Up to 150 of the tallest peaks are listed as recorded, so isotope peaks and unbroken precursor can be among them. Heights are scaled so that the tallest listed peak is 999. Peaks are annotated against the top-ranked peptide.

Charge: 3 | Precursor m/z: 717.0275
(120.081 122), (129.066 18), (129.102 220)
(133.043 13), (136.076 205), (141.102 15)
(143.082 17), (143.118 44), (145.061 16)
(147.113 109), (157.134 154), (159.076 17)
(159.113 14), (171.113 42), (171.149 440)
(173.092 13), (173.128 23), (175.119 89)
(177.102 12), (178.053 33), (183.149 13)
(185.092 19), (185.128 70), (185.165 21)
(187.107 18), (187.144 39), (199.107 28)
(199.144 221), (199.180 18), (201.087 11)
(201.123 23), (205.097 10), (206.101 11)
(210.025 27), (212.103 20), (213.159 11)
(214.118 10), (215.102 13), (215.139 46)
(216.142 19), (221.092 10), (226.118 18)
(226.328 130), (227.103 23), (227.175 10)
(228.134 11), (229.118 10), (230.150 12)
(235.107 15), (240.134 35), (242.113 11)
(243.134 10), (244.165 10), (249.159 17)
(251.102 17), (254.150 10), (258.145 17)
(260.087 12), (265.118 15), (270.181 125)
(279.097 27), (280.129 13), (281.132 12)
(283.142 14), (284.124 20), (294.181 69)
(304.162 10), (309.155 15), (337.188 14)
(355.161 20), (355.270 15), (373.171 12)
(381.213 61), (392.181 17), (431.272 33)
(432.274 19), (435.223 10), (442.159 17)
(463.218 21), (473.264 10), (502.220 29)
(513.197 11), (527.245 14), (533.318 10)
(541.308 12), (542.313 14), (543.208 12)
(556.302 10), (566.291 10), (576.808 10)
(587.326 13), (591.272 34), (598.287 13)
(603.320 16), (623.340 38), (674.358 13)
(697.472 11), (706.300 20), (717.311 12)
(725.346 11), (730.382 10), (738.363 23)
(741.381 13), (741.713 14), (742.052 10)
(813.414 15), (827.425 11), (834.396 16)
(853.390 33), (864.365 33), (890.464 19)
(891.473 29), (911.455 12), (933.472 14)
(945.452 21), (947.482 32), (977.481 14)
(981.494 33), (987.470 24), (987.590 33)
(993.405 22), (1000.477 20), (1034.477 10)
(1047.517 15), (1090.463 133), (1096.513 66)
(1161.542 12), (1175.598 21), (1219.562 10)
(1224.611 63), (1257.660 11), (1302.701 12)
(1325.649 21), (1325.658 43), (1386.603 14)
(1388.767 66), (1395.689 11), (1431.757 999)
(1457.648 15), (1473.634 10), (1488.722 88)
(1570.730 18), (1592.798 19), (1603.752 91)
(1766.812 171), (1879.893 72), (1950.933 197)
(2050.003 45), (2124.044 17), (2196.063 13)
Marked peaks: y1 at 147.113; y2 at 294.181; y3 at 381.213; y5 at 623.340; y6 at 738.363; y7 at 853.390; y8 at 981.494; y9 at 1096.513; y10 at 1224.611; y11 at 1325.658; y12 at 1488.722; y13 at 1603.752; y14 at 1766.812; y15 at 1879.893; y16 at 1950.933; y17 at 2050.003; b2 at 199.144; b3 at 270.181; y1-H2O at 129.102; a2 at 171.149; int. VA-CO at 143.118; int. AI-CO at 157.134; int. VA at 171.113; int. LS-CO at 173.128; int. AI at 185.128; int. LS at 201.123; int. EL-CO at 215.139; int. TK at 230.150; int. SF at 235.107; int. EL at 243.134; int. YD-CO at 251.102; int. YT at 265.118; int. YD at 279.097; int. IYD at 392.181; int. YDY at 442.159; int. AIYD at 463.218; int. YDYT at 543.208; imm F at 120.081; imm Y at 136.076
Ranked matches:
* VVAIYDYTKDKDDELSFK	firm, 99%
Mods: none
Molecular formula: C98H149N21O33
Precursor error: -0.9 ppm
Observed mass: 2148.061 Da

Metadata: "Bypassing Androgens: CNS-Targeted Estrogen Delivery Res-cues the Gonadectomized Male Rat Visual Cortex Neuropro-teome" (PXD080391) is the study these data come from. Material from Rattus norvegicus was analysed. The sample: strain: Brown Norway; material: visual cortex. The digest was prepared with trypsin. What were the spectra measured on? Orbitrap Exploris 480.